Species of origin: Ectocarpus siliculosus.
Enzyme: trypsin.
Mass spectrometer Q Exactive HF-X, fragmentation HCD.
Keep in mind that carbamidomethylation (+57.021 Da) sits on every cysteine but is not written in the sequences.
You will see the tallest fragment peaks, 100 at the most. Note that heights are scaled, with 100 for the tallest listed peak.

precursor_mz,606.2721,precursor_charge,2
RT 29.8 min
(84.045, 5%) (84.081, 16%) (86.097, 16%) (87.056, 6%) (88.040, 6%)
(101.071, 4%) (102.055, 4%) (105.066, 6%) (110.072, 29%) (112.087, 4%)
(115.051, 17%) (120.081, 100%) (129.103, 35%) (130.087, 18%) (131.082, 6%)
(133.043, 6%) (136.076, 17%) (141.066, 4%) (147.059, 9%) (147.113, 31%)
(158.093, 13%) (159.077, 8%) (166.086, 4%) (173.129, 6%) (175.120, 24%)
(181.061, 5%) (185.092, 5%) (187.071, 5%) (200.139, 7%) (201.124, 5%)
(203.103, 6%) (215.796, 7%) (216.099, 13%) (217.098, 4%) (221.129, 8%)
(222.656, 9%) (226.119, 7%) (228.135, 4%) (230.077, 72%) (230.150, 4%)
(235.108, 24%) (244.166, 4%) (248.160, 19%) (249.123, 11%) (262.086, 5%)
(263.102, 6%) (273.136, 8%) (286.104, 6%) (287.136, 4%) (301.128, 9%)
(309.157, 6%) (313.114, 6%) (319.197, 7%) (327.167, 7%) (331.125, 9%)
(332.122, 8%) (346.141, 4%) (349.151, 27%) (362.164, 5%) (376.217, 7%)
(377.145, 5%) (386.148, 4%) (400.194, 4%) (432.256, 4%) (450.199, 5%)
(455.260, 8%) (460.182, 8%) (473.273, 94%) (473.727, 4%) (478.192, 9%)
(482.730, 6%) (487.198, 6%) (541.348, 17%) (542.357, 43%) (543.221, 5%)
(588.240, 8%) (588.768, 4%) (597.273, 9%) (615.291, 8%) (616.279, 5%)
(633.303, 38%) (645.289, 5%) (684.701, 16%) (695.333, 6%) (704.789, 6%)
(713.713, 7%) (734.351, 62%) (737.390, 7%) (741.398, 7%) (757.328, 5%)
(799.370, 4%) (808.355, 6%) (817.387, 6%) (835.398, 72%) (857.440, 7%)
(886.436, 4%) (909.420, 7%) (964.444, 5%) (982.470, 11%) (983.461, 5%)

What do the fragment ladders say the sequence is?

The 2+ precursor at m/z 606.2721 corresponds to a neutral mass of 1210.530 Da.

With water plus a proton (19.018) as the starting point, the y ladder from the C-terminus reads:
y1 147.113: +128.095 = K
y2 248.160: +101.047 = T
y3 319.197: +71.037 = A
y4 376.217: +57.020 = G
y5 473.273: +97.056 = P
y6 633.303: +160.030 = C(+57.02)
y7 734.351: +101.048 = T
y8 835.398: +101.047 = T
y9 982.470: +147.072 = F
Remainder from the last y ion to MH+: 229.07 = a gap (could be D + N, in either order)

b ions read from the N-terminal end; the starting point is a proton (1.007):
b(n) 115.051: +114.044 = a gap consistent with N, or G + G
b(n) 230.077: +115.026 = D
b(n) 377.145: +147.068 = F
b(n) 478.192: +101.047 = T

What the steps support is <114.044>DFTTCPGATK; they leave the rest open.

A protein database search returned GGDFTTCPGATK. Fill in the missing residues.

114.044: GG, 114.043 by calculation
Total: 1210.529 Da calculated, 1210.530 Da from the precursor.

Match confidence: 99%
Marked peaks: 147.113 = y_1 | 248.160 = y_2 | 319.197 = y_3 | 376.217 = y_4 | 473.273 = y_5 | 633.303 = y_6 | 734.351 = y_7 | 835.398 = y_8 | 982.470 = y_9 | 115.051 = b_2 | 230.077 = b_3 | 377.145 = b_4 | 478.192 = b_5 | 129.103 = y_1-H2O | 130.087 = y_1-NH3 | 230.150 = y_2-H2O | 455.260 = y_5-H2O | 615.291 = y_6-H2O | 616.279 = y_6-NH3 | 817.387 = y_8-H2O | 482.730 = y_9-H2O 2+ | 460.182 = b_5-H2O | 87.056 = a_2 | 349.151 = a_4 | 450.199 = a_5 | 597.273 = p-H2O 2+ | 185.092 = int TT-H2O | 203.103 = int TT | 221.129 = int FT-CO | 226.119 = int PGA | 235.108 = int DF-CO | 249.123 = int FT | 262.086 = int TC | 263.102 = int DF | 327.167 = int PGAT | 386.148 = int CPGA | 84.081 = imm(K-NH3) | 88.040 = imm(D) | 120.081 = imm(F) | 133.043 = imm(C(cam))